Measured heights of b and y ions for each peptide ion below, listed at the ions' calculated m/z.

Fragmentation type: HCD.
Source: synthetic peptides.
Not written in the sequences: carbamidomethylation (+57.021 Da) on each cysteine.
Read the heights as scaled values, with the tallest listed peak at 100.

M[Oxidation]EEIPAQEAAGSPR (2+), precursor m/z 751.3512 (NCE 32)
272.172,"2" "y2"
277.085,"28" "b2"
406.128,"50" "b3"
416.225,"3" "y4"
487.262,"2" "y5"
492.249,"4" "y10^2"
519.212,"6" "b4"
558.299,"5" "y6"
687.342,"4" "y7"
815.401,"3" "y8"
886.438,"4" "y9"
983.490,"100" "y10"
1096.575,"8" "y11"
1225.617,"5" "y12"

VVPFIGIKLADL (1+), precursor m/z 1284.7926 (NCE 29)
199.144,"2" "b2"
296.197,"4" "b3"
443.265,"8" "b4"
556.349,"13" "b5"
559.345,"51" "y5"
613.371,"27" "b6"
672.429,"12" "y6"
726.455,"40" "b7"
729.451,"33" "y7"
842.535,"15" "y8"
854.550,"12" "b8"
967.634,"80" "b9"
989.603,"2" "y9"
1038.671,"53" "b10"
1086.656,"100" "y10"
1153.698,"45" "b11"
1185.724,"3" "y11"

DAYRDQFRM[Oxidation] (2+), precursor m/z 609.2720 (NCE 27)
526.749,"40" "b8^2"
551.759,"100" "y8^2"
597.281,"20" "y4"
621.263,"40" "b5"

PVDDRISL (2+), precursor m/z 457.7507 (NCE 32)
132.102,"5" "y1"
197.128,"11" "b2"
219.134,"4" "y2"
292.145,"6" "b5^2"
312.155,"3" "b3"
348.687,"2" "b6^2"
392.203,"3" "b7^2"
488.319,"14" "y4"
583.283,"3" "b5"
603.346,"41" "y5"
696.367,"1" "b6"
718.373,"100" "y6"
783.400,"2" "b7"
817.441,"68" "y7"

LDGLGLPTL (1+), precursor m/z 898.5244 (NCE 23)
286.140,"2" "b3"
330.202,"78" "y3"
399.224,"7" "b4"
443.286,"7" "y4"
456.245,"29" "b5"
500.308,"6" "y5"
569.329,"100" "b6"
613.392,"2" "y6"
666.382,"3" "b7"
670.413,"5" "y7"
767.430,"8" "b8"

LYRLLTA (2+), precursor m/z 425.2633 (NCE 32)
191.103,"74" "y2"
433.256,"75" "b3"
546.340,"78" "b4"
573.372,"75" "y5"
659.424,"87" "b5"
736.435,"100" "y6"
760.472,"16" "b6"

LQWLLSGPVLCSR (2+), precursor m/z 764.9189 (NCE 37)
175.119,"7" "y1"
242.150,"78" "b2"
262.151,"5" "y2"
422.182,"7" "y3"
428.229,"38" "b3"
535.266,"7" "y4"
541.313,"8" "b4"
634.334,"1" "y5"
731.387,"24" "y6"
788.408,"49" "y7"
875.440,"100" "y8"
988.524,"76" "y9"
1101.609,"37" "y10"
1287.688,"38" "y11"

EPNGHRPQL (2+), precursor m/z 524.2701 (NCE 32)
325.690,"34" "y5^2"
354.201,"19" "y6^2"
357.213,"73" "y3"
394.694,"14" "b7^2"
411.222,"24" "y7^2"
458.723,"100" "b8^2"
459.749,"77" "y8^2"
513.314,"99" "y4"
650.373,"48" "y5"
691.327,"12" "b6"
707.395,"72" "y6"
821.438,"62" "y7"

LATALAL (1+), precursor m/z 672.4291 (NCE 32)
132.102,"3" "y1"
185.128,"53" "b2"
203.139,"15" "y2"
286.176,"84" "b3"
316.223,"8" "y3"
357.213,"100" "b4"
387.260,"1" "y4"
470.297,"38" "b5"
488.308,"2" "y5"
541.334,"15" "b6"

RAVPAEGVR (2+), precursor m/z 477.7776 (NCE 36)
175.119,"100" "y1"
228.146,"6" "b2"
312.677,"6" "b6^2"
314.674,"16" "y6^2"
327.214,"29" "b3"
331.209,"58" "y3"
460.251,"10" "y4"
495.304,"26" "b5"
531.289,"13" "y5"
624.346,"45" "b6"
628.341,"97" "y6"
681.368,"77" "b7"
727.410,"29" "y7"
780.436,"23" "b8"
798.447,"58" "y8"

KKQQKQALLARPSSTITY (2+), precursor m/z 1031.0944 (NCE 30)
257.197,"15" "b2"
283.129,"8" "y2"
385.256,"25" "b3"
513.314,"23" "b4"
641.409,"43" "b5"
647.409,"5" "b11^2"
739.452,"8" "b13^2"
768.377,"26" "y7"
769.468,"12" "b6"
774.941,"5" "y14^2"
782.968,"6" "b14^2"
833.492,"20" "b15^2"
838.970,"3" "y15^2"
840.505,"20" "b7"
890.034,"100" "b16^2"
902.999,"34" "y16^2"
924.479,"25" "y8"
940.557,"75" "b17^2"
953.589,"23" "b8"
967.047,"74" "y17^2"
995.516,"46" "y9"
1066.673,"25" "b9"
1108.600,"48" "y10"
1137.710,"15" "b10"
1221.684,"37" "y11"
1292.721,"51" "y12"
1293.811,"29" "b11"
1420.779,"55" "y13"
1548.874,"29" "y14"
1676.933,"18" "y15"
1804.992,"9" "y16"

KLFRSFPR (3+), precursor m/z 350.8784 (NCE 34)
175.119,"37" "y1"
242.186,"1" "b2"
272.172,"11" "y2"
331.690,"3" "y5^2"
405.224,"33" "y6^2"
419.240,"3" "y3"
461.767,"100" "y7^2"
506.272,"12" "y4"

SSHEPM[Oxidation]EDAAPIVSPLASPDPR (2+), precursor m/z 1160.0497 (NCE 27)
175.119,"3" "y1"
272.172,"100" "y2"
312.130,"15" "b3"
441.173,"54" "b4"
484.251,"4" "y4"
538.226,"1" "b5"
571.283,"7" "y5"
642.321,"2" "y6"
685.261,"3" "b6"
814.304,"3" "b7"
852.457,"12" "y8"
929.331,"7" "b8"
939.489,"16" "y9"
939.967,"11" "y18^2"
1000.368,"8" "b9"
1038.558,"5" "y10"
1071.405,"24" "b10"
1073.018,"12" "y20^2"
1248.695,"45" "y12"
1281.542,"2" "b12"
1319.732,"9" "y13"
1380.610,"6" "b13"
1390.769,"11" "y14"
1467.642,"4" "b14"
1505.796,"5" "y15"
1634.838,"2" "y16"
1748.816,"2" "b17"
1835.848,"1" "b18"
1878.927,"21" "y18"

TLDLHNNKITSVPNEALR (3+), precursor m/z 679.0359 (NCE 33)
175.119,"10" "y1"
215.139,"17" "b2"
330.166,"13" "b3"
350.193,"12" "y6^2"
359.240,"5" "y3"
468.749,"5" "b8^2"
488.283,"2" "y4"
525.291,"3" "b9^2"
575.814,"2" "b10^2"
580.309,"2" "b5"
602.326,"6" "y5"
619.330,"5" "b11^2"
694.352,"3" "b6"
699.378,"100" "y6"
796.929,"7" "y14^2"
798.447,"8" "y7"
808.395,"6" "b7"
885.479,"18" "y8"
910.984,"8" "y16^2"
936.490,"7" "b8"
986.527,"38" "y9"
1099.611,"8" "y10"